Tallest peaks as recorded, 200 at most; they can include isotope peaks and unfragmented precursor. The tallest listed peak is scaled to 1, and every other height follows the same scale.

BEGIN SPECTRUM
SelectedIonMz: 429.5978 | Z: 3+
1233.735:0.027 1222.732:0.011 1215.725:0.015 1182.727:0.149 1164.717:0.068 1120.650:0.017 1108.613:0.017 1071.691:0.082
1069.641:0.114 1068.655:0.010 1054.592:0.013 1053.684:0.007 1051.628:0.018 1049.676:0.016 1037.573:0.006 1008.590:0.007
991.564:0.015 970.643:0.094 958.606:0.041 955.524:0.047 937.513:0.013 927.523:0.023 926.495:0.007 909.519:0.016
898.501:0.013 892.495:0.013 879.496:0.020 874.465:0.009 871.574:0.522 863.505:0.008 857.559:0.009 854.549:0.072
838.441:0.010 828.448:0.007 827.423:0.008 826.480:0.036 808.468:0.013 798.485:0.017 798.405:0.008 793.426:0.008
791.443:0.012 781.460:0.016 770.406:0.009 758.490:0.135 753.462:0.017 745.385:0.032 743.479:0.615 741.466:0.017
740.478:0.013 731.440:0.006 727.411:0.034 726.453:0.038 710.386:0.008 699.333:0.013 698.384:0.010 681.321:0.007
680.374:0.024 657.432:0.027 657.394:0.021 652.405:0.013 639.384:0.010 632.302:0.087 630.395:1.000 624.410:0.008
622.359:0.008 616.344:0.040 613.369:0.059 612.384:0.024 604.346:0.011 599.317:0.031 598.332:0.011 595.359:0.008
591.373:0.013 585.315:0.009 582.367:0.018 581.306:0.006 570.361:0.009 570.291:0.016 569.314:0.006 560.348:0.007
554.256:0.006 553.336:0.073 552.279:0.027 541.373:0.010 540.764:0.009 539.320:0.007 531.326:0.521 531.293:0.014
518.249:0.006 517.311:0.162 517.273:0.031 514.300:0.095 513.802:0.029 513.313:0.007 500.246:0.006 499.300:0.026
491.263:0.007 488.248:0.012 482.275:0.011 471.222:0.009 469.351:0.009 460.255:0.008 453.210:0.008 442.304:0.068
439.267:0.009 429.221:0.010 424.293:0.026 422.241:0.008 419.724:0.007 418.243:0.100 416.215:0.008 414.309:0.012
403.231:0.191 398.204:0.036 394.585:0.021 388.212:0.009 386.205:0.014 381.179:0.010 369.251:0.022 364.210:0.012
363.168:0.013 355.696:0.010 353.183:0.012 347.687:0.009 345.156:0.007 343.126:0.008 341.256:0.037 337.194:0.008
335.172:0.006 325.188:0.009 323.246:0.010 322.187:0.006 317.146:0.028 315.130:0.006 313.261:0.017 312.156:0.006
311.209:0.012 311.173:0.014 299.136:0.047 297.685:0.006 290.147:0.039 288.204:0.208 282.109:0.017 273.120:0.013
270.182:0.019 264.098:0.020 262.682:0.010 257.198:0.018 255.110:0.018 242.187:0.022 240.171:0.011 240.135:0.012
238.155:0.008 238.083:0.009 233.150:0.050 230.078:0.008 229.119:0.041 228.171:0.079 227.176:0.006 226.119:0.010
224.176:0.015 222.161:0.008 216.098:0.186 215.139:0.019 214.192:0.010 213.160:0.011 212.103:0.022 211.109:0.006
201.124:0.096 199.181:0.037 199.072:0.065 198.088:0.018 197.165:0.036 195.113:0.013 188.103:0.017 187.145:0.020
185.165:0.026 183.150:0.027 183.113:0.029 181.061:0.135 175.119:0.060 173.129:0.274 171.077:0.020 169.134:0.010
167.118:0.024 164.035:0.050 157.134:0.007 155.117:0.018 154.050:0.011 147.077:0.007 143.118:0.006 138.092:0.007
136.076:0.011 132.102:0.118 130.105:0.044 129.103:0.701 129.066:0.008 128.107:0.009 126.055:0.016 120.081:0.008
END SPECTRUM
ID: SQTVKIVKDRL, high, 99%
Mods: none
Chemical formula: C56H103N17O17
Intensity explained: 56%
Bonds covered: 9 of 10
Protein's organism: Caenorhabditis elegans
Stretches of unproven order: S1-Q2
Assignments:
132.102 → y1
173.129 → internal TV-CO
183.113 → internal TV-H2O
185.165 → internal IV-CO
188.103 → a2
198.088 → b2-H2O
199.072 → b2-NH3
201.124 → internal TV
213.160 → internal IV
214.192 → internal KI-CO
216.098 → b2
228.171 → internal VK
242.187 → internal KI
288.204 → y2
299.136 → b3-H2O
317.146 → b3
341.256 → internal VKI
386.205 → y3-NH3
398.204 → b4-H2O
403.231 → y3
416.215 → b4
442.304 → internal TVKI
469.351 → internal KIVK
499.300 → internal VKDR
513.313 → y4-H2O
514.300 → y4-NH3
531.326 → y4
591.373 → y10-H2O^2
612.384 → y5-H2O
613.369 → y5-NH3
630.395 → y5
639.384 → b6-H2O
657.394 → b6
726.453 → y6-NH3
743.479 → y6
854.549 → y7-NH3
871.574 → y7
970.643 → y8
1053.684 → y9-H2O
1071.691 → y9
1182.727 → y10-NH3

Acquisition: Organism: Caenorhabditis elegans. Enzyme used for proteolysis: chymotrypsin.